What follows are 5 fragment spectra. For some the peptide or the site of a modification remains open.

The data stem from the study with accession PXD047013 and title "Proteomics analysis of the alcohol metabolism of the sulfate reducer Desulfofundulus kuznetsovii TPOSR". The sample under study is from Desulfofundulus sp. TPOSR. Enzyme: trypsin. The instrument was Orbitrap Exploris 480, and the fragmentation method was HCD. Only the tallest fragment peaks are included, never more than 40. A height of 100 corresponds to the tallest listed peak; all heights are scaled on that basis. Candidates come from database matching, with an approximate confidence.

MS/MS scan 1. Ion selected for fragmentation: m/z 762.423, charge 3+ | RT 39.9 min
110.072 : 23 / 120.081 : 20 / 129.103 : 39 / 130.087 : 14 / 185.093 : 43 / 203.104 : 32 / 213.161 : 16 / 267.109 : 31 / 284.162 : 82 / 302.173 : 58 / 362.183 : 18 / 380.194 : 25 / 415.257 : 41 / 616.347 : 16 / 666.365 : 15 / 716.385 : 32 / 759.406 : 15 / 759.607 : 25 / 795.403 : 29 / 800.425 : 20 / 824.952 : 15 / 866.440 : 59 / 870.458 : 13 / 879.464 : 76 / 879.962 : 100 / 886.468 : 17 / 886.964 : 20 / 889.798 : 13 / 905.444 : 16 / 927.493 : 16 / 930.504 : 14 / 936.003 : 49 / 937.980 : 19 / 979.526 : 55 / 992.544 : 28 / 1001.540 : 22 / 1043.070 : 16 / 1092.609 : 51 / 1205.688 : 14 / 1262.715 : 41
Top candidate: TTVLIGTSSYGLLLAEEAYKR [99%]
PTMs: none; Chemical formula: C103H169N25O33
Explained peaks: 185.093 -> b2-H2O; 203.104 -> b2; 213.161 -> int(VL); 284.162 -> b3-H2O; 302.173 -> b3; 415.257 -> b4; 666.365 -> y5; 795.403 -> y6; 800.425 -> y14 2+; 866.440 -> y7; 870.458 -> y16-H2O 2+; 879.464 -> y16 2+; 879.962 -> y16 2+ isotope; 927.493 -> y17-NH3 2+; 936.003 -> y17 2+; 979.526 -> y8; 992.544 -> y18 2+; 1092.609 -> y9; 1205.688 -> y10; 1262.715 -> y11
Likely co-fragmented peptide: HEIPAVEELEKGPWPSFVADAKQEALR [z=4] - 267.109 -> b2; 380.194 -> b3; 616.347 -> y5; 905.444 -> b8; 930.504 -> y8; 1001.540 -> y9

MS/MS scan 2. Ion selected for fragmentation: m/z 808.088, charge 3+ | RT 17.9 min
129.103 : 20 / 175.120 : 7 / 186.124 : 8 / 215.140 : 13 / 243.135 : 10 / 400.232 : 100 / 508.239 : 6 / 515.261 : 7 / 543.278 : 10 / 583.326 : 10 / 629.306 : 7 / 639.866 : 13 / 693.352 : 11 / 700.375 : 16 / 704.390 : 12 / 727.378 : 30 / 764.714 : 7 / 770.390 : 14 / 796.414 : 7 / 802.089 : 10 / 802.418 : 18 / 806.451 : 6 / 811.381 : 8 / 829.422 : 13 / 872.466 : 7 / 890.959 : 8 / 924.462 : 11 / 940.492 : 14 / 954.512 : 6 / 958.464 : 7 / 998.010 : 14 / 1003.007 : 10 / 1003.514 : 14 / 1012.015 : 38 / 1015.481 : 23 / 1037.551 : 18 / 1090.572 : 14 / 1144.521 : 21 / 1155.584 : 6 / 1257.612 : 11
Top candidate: IEGKDHMLIKIEGEEGKDPQR [99%]
PTMs: none; Chemical formula: C103H172N30O35S
Explained peaks: 175.120 -> y1; 186.124 -> int(GK); 215.140 -> a2; 243.135 -> b2; 400.232 -> y3; 508.239 -> y9 2+; 515.261 -> y4; 543.278 -> b5; 583.326 -> b10 2+; 629.306 -> y11 2+; 639.866 -> b11 2+; 693.352 -> y12 2+; 700.375 -> y6; 704.390 -> b12 2+; 727.378 -> y19 3+; 770.390 -> y20 3+; 802.089 -> precursor-H2O 3+; 802.418 -> precursor-NH3 3+; 806.451 -> y14 2+; 811.381 -> b7; 829.422 -> y7; 924.462 -> b8; 940.492 -> y16 2+; 954.512 -> b17 2+; 958.464 -> y8; 998.010 -> y17 2+; 1003.007 -> b18-H2O 2+; 1003.514 -> b18-NH3 2+; 1012.015 -> b18 2+; 1015.481 -> y9; 1037.551 -> b9; 1090.572 -> y19 2+; 1144.521 -> y10; 1257.612 -> y11

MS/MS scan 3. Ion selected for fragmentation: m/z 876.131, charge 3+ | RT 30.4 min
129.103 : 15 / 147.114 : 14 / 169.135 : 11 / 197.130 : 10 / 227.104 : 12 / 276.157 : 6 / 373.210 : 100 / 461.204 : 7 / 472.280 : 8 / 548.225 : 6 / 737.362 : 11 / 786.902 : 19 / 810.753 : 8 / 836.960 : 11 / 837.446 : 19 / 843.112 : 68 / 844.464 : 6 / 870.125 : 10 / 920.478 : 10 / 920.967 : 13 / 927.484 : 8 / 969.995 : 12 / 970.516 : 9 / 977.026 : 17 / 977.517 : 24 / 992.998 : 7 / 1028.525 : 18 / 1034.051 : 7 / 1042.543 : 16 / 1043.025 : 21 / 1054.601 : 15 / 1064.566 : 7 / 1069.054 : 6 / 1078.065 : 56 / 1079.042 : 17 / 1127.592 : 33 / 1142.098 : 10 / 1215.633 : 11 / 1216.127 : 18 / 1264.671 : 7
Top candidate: VPFTDKHELRDAYPLGLMAVPEK [99%]
PTMs: none; Chemical formula: C120H188N30O34S
Explained peaks: 129.103 -> y1-H2O; 147.114 -> y1; 169.135 -> a2; 197.130 -> b2; 227.104 -> int(PE); 276.157 -> y2; 373.210 -> y3; 461.204 -> int(PFTD); 472.280 -> y4; 786.902 -> b13 2+; 836.960 -> y15 2+; 843.112 -> y22 3+; 844.464 -> y8; 870.125 -> precursor-H2O 3+; 920.478 -> b16 2+; 977.026 -> b17 2+; 1042.543 -> b18 2+; 1054.601 -> y10; 1069.054 -> b19-H2O 2+; 1078.065 -> b19 2+; 1127.592 -> b20 2+; 1142.098 -> y20 2+; 1215.633 -> y21 2+; 1216.127 -> y21 2+ isotope

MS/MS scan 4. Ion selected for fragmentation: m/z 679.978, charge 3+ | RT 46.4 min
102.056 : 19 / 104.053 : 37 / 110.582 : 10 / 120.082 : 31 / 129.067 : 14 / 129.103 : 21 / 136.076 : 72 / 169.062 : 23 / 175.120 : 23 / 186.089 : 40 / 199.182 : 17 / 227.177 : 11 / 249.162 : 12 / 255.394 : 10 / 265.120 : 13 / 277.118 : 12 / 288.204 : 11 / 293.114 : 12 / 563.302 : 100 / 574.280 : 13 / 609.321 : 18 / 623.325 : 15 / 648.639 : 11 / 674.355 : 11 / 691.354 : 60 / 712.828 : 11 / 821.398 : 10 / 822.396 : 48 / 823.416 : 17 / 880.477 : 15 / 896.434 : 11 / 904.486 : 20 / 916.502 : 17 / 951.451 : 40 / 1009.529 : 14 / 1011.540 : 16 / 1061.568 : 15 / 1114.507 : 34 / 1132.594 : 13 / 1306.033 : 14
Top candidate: GQFDFESLYEMQGSMLR [99%]
PTMs: none; Chemical formula: C89H132N22O29S2
Explained peaks: 102.056 -> imm E; 104.053 -> imm M; 120.082 -> imm F; 136.076 -> imm Y; 169.062 -> b2-NH3; 175.120 -> y1; 186.089 -> b2; 265.120 -> int(YE-CO); 277.118 -> int(FE); 288.204 -> y2; 293.114 -> int(YE); 563.302 -> y5; 691.354 -> y6; 822.396 -> y7; 951.451 -> y8; 1114.507 -> y9

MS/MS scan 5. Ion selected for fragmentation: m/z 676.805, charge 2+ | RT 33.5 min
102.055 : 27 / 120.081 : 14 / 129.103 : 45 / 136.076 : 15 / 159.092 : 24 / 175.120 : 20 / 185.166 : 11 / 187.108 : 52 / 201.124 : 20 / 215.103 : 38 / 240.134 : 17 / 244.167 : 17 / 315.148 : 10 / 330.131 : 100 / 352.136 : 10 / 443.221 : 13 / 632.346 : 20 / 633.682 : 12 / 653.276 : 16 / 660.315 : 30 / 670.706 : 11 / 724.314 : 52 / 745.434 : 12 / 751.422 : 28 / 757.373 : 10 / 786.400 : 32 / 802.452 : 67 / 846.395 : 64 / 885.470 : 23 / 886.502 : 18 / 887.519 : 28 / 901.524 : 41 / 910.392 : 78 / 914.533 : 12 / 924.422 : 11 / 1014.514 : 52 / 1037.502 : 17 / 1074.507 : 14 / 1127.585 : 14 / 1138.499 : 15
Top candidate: DVDIWAEM[Oxidation]MAR [55%]; else DVDIWAEMM[Oxidation]AR [40%]
The peaks do not settle the modification site.
Explained peaks (best match): 102.055 -> imm E; 159.092 -> imm W; 175.120 -> y1; 187.108 -> a2; 215.103 -> b2; 330.131 -> b3; 443.221 -> b4; 653.276 -> y5; 660.315 -> y6-CH4SO; 724.314 -> y6; 846.395 -> y7-CH4SO; 910.392 -> y7; 1074.507 -> y9-CH4SO; 1138.499 -> y9